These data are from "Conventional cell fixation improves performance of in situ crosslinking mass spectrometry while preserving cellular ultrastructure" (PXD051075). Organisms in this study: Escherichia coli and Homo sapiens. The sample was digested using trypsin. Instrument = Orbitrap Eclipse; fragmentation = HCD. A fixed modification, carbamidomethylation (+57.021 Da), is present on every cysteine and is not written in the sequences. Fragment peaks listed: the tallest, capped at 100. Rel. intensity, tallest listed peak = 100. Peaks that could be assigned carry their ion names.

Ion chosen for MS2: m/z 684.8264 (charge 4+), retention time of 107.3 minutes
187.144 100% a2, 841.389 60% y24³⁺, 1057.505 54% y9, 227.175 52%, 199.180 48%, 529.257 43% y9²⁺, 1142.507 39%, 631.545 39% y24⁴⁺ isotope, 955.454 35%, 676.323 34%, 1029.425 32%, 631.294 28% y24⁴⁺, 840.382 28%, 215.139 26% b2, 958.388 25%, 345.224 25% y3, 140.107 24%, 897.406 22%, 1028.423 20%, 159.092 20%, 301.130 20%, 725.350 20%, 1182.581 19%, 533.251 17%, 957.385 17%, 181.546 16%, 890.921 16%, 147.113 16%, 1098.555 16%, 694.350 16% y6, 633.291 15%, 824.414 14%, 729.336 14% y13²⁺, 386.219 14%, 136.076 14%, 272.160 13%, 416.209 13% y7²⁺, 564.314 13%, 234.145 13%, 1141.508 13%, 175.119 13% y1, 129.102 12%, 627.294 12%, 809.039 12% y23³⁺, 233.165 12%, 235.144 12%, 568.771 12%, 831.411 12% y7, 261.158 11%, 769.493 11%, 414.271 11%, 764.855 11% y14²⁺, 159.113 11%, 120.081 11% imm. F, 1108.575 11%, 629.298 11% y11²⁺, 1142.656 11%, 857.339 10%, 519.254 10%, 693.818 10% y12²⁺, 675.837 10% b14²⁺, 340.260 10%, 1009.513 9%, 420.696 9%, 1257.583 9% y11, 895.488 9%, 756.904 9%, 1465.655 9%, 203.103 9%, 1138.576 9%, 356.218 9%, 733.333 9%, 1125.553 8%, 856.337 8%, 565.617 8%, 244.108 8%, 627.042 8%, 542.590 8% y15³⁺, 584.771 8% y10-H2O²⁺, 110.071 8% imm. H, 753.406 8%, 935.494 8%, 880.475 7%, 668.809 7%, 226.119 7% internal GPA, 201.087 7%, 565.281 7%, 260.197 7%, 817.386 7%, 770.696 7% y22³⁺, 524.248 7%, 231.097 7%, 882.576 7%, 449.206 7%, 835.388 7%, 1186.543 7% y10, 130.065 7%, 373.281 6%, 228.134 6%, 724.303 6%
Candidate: TLPN[Deamidated]GRDALDGPAAEAEPEHSFDGLR
Posterior probability: 80%
Precursor neutral mass: 2735.276 Da